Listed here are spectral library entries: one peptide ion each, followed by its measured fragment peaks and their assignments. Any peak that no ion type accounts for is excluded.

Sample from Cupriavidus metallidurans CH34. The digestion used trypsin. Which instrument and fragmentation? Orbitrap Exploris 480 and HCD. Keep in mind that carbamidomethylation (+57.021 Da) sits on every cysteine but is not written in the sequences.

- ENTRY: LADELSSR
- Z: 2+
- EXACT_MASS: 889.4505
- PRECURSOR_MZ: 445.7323
      m/z     Abund annotation
-----------------------------
  157.134        69        a2
  175.119       100        y1
  185.128        39        b2
  349.183        21        y3
  591.308        37        y5
  706.339        76        y6
  777.371        63        y7
Assignment confidence: 0.99